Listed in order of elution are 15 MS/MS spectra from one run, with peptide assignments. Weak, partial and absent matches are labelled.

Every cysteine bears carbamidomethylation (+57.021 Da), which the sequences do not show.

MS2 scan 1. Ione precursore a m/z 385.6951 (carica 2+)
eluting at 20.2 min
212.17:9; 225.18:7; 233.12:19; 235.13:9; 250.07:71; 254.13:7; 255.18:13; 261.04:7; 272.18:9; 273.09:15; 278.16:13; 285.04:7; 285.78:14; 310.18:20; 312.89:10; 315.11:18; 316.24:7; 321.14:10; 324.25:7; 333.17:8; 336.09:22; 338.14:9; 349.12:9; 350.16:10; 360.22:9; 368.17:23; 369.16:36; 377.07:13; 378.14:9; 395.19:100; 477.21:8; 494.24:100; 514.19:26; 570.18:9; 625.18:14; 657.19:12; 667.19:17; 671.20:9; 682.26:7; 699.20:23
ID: AGQGFYK (prob. 0.90)
Molecular formula: C36H51N9O10; Organism: Bacillus subtilis
Explained peaks: 310.18: y2 | 350.16: y6^2 | 514.19: y4 | 682.26: y6-NH3 | 699.20: y6

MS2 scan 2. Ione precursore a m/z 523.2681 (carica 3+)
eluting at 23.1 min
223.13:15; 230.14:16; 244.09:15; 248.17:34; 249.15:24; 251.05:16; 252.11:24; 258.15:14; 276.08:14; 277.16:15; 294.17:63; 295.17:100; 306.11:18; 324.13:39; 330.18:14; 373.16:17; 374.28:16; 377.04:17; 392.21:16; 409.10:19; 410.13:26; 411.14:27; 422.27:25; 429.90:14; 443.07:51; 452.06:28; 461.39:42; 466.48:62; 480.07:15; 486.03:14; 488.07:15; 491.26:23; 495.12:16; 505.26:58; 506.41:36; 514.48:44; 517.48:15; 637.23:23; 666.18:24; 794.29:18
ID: GEHINDQHIIYTK (prob. 0.99)
Molecular formula: C69H106N20O22; Organism: Bacillus subtilis
Explained peaks: 230.14: y2-H2O | 248.17: y2 | 276.08: b5^2 | 306.11: b3-H2O | 324.13: b3 | 411.14: y3 | 452.06: y7^2 | 461.39: y11^3 | 466.48: b8^2 | 517.48: precursor-H2O^3 | 637.23: y5 | 666.18: b6 | 794.29: b7

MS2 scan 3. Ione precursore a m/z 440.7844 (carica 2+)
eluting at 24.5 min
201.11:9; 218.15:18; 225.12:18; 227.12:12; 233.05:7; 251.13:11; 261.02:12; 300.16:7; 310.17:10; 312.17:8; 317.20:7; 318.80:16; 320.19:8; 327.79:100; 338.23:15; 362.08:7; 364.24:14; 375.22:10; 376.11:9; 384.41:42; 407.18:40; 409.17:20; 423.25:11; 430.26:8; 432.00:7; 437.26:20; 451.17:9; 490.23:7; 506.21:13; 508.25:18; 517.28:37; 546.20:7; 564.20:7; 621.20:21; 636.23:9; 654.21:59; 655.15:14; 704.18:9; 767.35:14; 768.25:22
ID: ILHSLVAK (prob. 0.99)
Molecular formula: C41H73N11O10; Organism: Bacillus subtilis
Explained peaks: 201.11: y2-NH3 | 218.15: y2 | 227.12: b2 | 300.16: y3-NH3 | 317.20: y3 | 327.79: y6^2 | 364.24: b3 | 384.41: y7^2 | 430.26: y4 | 451.17: b4 | 517.28: y5 | 546.20: b5-H2O | 564.20: b5 | 654.21: y6 | 655.15: y6 isotope | 767.35: y7

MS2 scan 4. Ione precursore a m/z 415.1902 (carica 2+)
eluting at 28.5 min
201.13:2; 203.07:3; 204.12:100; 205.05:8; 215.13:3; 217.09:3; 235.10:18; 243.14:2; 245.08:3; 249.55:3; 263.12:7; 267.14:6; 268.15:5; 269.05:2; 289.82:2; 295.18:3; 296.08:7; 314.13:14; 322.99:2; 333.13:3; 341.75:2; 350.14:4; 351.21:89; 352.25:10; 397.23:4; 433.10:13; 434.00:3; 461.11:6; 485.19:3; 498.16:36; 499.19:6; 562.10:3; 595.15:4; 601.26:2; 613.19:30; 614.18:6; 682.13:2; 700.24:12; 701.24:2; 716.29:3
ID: ESDFFGK (prob. 0.99)
Molecular formula: C38H52N8O13; Organism: Bacillus subtilis
Explained peaks: 204.12: y2 | 217.09: b2 | 314.13: b3-H2O | 333.13: y3-H2O | 351.21: y3 | 352.25: y3 isotope | 461.11: b4-H2O | 498.16: y4 | 499.19: y4 isotope | 595.15: y5-H2O | 613.19: y5 | 614.18: y5 isotope | 700.24: y6 | 701.24: y6 isotope

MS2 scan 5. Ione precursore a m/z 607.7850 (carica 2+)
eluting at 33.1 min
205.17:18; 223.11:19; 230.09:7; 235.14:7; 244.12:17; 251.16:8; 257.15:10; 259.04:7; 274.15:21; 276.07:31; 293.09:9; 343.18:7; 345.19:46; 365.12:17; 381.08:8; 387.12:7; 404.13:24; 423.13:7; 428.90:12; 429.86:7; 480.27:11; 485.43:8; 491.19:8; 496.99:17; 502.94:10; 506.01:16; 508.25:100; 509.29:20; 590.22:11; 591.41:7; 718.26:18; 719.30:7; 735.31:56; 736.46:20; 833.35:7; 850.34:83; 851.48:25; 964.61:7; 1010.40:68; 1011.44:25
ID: GFCDQVYAVR (prob. 0.99)
Molecular formula: C53H79N15O16S; Organism: Bacillus subtilis
Explained peaks: 205.17: b2 | 257.15: y2-NH3 | 274.15: y2 | 345.19: y3 | 365.12: b3 | 480.27: b4 | 491.19: y4-NH3 | 506.01: y8^2 | 508.25: y4 | 509.29: y4 isotope | 590.22: b5-H2O | 718.26: y6-NH3 | 719.30: y6-NH3 isotope | 735.31: y6 | 736.46: y6 isotope | 833.35: y7-NH3 | 850.34: y7 | 851.48: y7 isotope | 1010.40: y8 | 1011.44: y8 isotope

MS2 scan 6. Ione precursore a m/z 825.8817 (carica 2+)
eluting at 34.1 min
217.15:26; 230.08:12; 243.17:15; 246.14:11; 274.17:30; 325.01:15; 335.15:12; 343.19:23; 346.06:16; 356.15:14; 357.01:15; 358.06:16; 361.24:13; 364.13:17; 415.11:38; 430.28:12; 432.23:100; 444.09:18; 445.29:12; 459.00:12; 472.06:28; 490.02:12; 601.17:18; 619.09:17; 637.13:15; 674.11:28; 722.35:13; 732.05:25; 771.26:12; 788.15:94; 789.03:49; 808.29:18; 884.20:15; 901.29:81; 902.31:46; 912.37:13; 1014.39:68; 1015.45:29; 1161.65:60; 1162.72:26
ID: SGESEFLINNQPCR (prob. 0.99)
Molecular formula: C68H107N21O25S; Organism: Bacillus subtilis
Explained peaks: 246.14: a3 | 274.17: b3 | 335.15: y2 | 343.19: b4-H2O | 361.24: b4 | 415.11: y3-NH3 | 432.23: y3 | 472.06: b5-H2O | 490.02: b5 | 619.09: b6-H2O | 637.13: b6 | 674.11: y5 | 771.26: y6-NH3 | 788.15: y6 | 789.03: y6 isotope | 884.20: y7-NH3 | 901.29: y7 | 902.31: y7 isotope | 1014.39: y8 | 1015.45: y8 isotope | 1161.65: y9 | 1162.72: y9 isotope

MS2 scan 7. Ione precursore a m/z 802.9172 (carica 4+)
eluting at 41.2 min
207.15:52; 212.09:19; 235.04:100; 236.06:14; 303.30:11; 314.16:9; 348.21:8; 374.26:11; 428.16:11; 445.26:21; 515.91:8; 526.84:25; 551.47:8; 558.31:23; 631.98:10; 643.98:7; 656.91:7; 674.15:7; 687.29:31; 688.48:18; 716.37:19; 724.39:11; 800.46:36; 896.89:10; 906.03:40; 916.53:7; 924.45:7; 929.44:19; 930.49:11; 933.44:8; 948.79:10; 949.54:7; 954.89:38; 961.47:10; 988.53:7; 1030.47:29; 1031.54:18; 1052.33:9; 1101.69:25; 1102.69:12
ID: YALPNSEVM[+15.9949]IHQPLGGAQGQATEIEIAAKR (prob. 0.90)
Molecular formula: C139H226N40O45S; Organism: Bacillus subtilis
Explained peaks: 207.15: a2 | 235.04: b2 | 303.30: y2 | 348.21: b3 | 374.26: y3 | 428.16: y4-NH3 or b4-NH3 | 445.26: y4 or b4 | 515.91: y9^2 | 551.47: y10^2 | 558.31: y5 | 643.98: y12^2 | 687.29: y6 | 800.46: y7 | 929.44: y8 | 930.49: y8 isotope | 954.89: y27^3 | 1030.47: y9 | 1031.54: y9 isotope | 1101.69: y10 | 1102.69: y10 isotope

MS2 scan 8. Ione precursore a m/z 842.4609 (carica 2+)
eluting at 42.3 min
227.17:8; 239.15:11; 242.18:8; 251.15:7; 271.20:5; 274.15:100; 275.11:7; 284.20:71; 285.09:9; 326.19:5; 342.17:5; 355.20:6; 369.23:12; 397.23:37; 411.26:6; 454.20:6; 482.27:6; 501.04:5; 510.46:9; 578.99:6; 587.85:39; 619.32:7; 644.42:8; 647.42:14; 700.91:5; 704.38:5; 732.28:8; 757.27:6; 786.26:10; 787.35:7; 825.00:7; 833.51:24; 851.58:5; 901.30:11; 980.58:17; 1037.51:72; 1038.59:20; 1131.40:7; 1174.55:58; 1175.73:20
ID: AVLLLHGFTGNTADVR (prob. 0.99)
Molecular formula: C75H122N22O22; Organism: Bacillus subtilis
Explained peaks: 274.15: y2 | 284.20: b3 | 369.23: a4 | 397.23: b4 | 510.46: b5 | 587.85: y11^2 | 619.32: a6 | 644.42: y12^2 | 647.42: b6 | 700.91: y13^2 | 704.38: b7 | 732.28: y7 | 851.58: b8 | 980.58: y9 | 1037.51: y10 | 1038.59: y10 isotope | 1174.55: y11 | 1175.73: y11 isotope

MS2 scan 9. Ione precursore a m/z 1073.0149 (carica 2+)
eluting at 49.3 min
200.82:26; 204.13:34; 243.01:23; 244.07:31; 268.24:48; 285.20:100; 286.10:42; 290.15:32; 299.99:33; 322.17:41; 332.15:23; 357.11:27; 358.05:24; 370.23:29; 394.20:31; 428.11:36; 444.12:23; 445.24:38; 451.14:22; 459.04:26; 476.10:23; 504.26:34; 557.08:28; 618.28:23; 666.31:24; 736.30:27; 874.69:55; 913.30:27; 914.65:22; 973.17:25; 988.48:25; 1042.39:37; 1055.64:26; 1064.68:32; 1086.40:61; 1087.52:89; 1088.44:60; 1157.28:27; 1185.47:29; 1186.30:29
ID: VANISEFLDDKMTTEEFR (prob. 0.90)
Molecular formula: C93H145N23O33S; Organism: Bacillus subtilis
Explained peaks: 268.24: b3-NH3 | 285.20: b3 | 322.17: y2 | 370.23: a4 | 451.14: y3 | 874.69: b8 or y14^2 | 913.30: y7

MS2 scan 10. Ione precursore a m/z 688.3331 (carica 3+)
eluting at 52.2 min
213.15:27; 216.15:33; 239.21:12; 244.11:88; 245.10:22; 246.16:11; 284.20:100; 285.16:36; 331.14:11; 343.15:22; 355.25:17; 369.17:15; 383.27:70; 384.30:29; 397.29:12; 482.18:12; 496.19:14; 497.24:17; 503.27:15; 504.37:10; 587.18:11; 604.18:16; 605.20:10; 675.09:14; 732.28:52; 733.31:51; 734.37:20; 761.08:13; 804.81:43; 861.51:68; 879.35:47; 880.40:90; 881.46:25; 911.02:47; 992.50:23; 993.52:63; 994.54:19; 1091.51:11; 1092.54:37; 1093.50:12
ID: GWVLSGSHPFQFEMGIDR (prob. 0.90)
Molecular formula: C94H135N25O26S; Organism: Bacillus subtilis
Explained peaks: 216.15: a2 | 244.11: b2 | 343.15: b3 | 732.28: y12^2 | 761.08: y13^2 | 804.81: y14^2

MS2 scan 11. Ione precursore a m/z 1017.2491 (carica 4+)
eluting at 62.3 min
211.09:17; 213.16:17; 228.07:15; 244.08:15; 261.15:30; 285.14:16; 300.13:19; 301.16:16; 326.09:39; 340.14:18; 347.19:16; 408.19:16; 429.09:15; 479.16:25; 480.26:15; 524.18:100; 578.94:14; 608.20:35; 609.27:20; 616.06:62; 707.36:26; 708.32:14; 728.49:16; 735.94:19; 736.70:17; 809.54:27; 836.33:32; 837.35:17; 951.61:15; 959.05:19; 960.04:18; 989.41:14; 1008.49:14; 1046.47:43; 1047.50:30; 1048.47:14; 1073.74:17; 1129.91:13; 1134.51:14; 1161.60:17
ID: GLEPVEPREDYGIAENFLYTLNGEEPSPIEVEAFNK (prob. 0.90)
Molecular formula: C183H273N43O62; Organism: Bacillus subtilis
Explained peaks: 244.08: y2-NH3 | 261.15: y2 | 300.13: b3 | 408.19: y3 | 479.16: y4 | 524.18: y9^2 | 608.20: y5 | 616.06: y11^2 | 707.36: y6 | 708.32: y6 isotope | 728.49: b13^2 | 836.33: y7 | 837.35: y7 isotope | 959.05: b17^2 | 989.41: b9-H2O | 1046.47: y9 | 1047.50: y9 isotope

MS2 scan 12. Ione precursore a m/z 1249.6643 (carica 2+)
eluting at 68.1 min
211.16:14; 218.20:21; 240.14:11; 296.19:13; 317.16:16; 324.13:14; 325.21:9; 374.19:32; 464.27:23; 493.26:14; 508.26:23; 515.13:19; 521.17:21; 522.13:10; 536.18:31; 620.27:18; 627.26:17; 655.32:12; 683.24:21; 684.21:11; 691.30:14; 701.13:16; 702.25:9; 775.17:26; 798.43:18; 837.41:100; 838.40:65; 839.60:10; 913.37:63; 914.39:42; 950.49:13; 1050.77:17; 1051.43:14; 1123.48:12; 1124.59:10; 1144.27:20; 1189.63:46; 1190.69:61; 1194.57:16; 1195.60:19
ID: IVWHFDDPLADPAAIPLYFVAK (prob. 0.99)
Molecular formula: C123H176N26O30; Organism: Bacillus subtilis
Explained peaks: 218.20: y2 | 317.16: y3 | 464.27: y4 | 508.26: a4 | 536.18: b4 | 627.26: y5 | 655.32: a5 | 683.24: b5 | 684.21: b5 isotope | 798.43: b6 | 837.41: y7 | 838.40: y7 isotope | 913.37: b7 | 914.39: b7 isotope | 950.49: y8 | 1050.77: y19^2 | 1123.48: b9 | 1124.59: b9 isotope | 1189.63: y11 | 1194.57: b10

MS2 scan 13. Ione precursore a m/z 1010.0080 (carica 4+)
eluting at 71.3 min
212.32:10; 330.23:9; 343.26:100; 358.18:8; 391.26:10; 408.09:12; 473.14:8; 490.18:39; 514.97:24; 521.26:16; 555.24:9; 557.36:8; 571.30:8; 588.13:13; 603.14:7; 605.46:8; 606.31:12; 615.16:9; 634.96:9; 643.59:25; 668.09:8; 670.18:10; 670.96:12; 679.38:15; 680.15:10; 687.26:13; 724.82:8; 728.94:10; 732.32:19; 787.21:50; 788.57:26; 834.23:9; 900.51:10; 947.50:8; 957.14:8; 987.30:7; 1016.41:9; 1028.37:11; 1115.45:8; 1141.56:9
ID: LGPYHM[+15.9949]IEALSEVPIFDDVFLSVYPNSSLPSLEEGR (prob. 0.90)
Molecular formula: C184H278N42O58S; Organism: Bacillus subtilis
Explained peaks: 343.26: y3-H2O | 358.18: b6^2 | 473.14: y4-NH3 | 490.18: y4 | 514.97: b9^2 | 571.30: b10^2 | 603.14: y5 | 615.16: b11^2 | 643.59: y12^2 | 679.38: b12^2 | 687.26: a6 | 724.82: y13^2 | 728.94: b13^2 | 787.21: y7 | 834.23: b15^2 | 900.51: y8 | 987.30: y9 | 1028.37: b9 | 1141.56: b10

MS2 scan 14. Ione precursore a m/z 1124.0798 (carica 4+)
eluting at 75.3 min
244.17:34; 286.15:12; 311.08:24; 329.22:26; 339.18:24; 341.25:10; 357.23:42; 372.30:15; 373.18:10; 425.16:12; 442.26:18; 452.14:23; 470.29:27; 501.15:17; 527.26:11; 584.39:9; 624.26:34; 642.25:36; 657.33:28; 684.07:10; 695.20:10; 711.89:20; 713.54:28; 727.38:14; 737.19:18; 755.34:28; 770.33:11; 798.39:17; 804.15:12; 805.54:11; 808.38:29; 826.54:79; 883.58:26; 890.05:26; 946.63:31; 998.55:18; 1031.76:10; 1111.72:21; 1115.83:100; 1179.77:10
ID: KETIREPQALAQMIENFDINIMQATPTLWHALVTSEPEK (prob. 0.50)
Explained peaks: 341.25: b3-H2O | 527.26: b9^2 | 805.54: b14^2

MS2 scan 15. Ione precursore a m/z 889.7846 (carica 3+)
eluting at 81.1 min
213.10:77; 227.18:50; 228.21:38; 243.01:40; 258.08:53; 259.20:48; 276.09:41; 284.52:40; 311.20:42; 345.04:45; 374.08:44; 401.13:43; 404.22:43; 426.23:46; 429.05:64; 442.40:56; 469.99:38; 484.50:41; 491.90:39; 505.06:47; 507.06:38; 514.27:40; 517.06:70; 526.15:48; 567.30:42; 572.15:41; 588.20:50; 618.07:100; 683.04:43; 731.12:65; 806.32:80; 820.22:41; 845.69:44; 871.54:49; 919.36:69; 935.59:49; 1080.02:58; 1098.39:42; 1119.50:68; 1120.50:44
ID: EM[+15.9949]DMLLATGEQVTISLLSMALQEK (prob. 0.60); else EMDM[+15.9949]LLATGEQVTISLLSMALQEK (prob. 0.30)
These differ only in where the modification sits.
Organism: Bacillus subtilis
Explained peaks, assuming the first: 276.09: y2 | 404.22: y3 | 505.06: b4-H2O | 517.06: y4 | 588.20: y5 | 806.32: y7 | 820.22: b7 | 845.69: y15^2 | 919.36: y8 | 1119.50: y10 | 1120.50: y10 isotope

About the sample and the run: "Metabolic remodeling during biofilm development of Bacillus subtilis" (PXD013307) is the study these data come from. Source species: Bacillus subtilis subsp. subtilis NCIB 3610 = ATCC 6051 = DSM 10. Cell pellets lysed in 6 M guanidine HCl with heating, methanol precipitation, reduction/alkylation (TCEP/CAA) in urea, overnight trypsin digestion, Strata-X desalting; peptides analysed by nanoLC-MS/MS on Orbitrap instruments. Recorded for this sample: strain: NCIB 3610; material: pellicle biofilm cells; time: 28 h. The proteins were cleaved with trypsin. Fragmentation was carried out by HCD. Expect fragment mass errors of up to 0.5 m/z.